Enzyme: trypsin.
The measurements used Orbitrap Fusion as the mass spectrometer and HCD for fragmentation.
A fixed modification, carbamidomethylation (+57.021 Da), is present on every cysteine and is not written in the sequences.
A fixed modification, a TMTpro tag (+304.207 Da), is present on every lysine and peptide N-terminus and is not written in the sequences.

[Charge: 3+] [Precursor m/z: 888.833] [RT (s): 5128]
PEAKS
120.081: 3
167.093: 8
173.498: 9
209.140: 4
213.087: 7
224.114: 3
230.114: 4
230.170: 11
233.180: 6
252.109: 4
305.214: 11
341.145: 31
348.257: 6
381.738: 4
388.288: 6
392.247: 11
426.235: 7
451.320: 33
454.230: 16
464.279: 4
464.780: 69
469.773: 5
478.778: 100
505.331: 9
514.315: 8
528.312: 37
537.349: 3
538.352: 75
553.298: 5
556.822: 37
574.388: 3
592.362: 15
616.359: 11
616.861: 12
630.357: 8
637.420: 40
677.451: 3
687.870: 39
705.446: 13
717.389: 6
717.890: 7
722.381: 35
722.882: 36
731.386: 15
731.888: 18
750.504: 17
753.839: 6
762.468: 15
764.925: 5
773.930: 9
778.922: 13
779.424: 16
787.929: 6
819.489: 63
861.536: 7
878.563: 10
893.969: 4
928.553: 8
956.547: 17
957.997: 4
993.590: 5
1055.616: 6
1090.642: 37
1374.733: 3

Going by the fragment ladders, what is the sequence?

The precursor appears at m/z 888.833 with charge 3+; its neutral mass is 2663.477 Da.

y ladder from the C-terminus, baseline water + proton = 19.018:
y1 451.320: +432.302 = K(+304.21)
y2 538.352: +87.032 = S
y3 637.420: +99.068 = V
y4 750.504: +113.084 = L/I
y5 878.563: +128.059 = Q
y6 993.590: +115.027 = D
y7 1090.642: +97.052 = P
Between the last y ion and the whole peptide (MH+): 1573.84 = residues not identified by this step

b series, reading in from the N-terminus, initial value a proton (1.007):
b1 392.247: +391.240 = S with the terminal +304.21
b2 505.331: +113.084 = L/I
b3 592.362: +87.031 = S
b4 705.446: +113.084 = L/I
b5 762.468: +57.022 = G
b6 819.489: +57.021 = G
b7 956.547: +137.058 = H
b8 1055.616: +99.069 = V
b? 1374.733: +319.117 = residues not identified by this step

From b 1374.733, y 1090.642 and the neutral mass: 200.12 = a gap (could be L/I + S, or T + V, in either order)

Sequence with mass gaps: SLSLGGHV<319.117><200.12>PDQLVSK. L stands for leucine or isoleucine, which have the same mass.

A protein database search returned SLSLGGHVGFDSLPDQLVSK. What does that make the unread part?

Gap 319.117 -> GFD (319.117)
Gap 200.12 -> SL (200.116)
Peptide mass: 2663.478 Da (calculated).

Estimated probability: 0.99
Labelled peaks: 478.78 is b7^2, 538.35 is y2, 819.49 is b6, 637.42 is y3, 687.87 is b11^2, 528.31 is b8^2, 556.82 is b9^2, 1090.64 is y7, 722.88 is b12-H2O^2+i, 722.38 is b12-H2O^2, 451.32 is y1, 341.15 is int(PDQ), 731.89 is b12^2+i, 956.55 is b7, 750.50 is y4, 779.42 is b13-H2O^2+i, 454.23 is int(LPDQ), 592.36 is b3, 762.47 is b5, 731.39 is b12^2, 778.92 is b13-H2O^2, 705.45 is b4, 305.21 is whole tag, 392.25 is b1, 878.56 is y5, 505.33 is b2, 630.36 is b10^2, 928.55 is a7, 213.09 is int(PD), 861.54 is y5-NH3, 787.93 is b13^2, 1055.62 is b8, 553.30 is int(PDQLV), 993.59 is y6, 469.77 is b7-H2O^2, 958.00 is b16^2, 252.11 is int(GGH), 893.97 is b15^2, 1374.73 is b11, 120.08 is immonium F, 677.45 is a4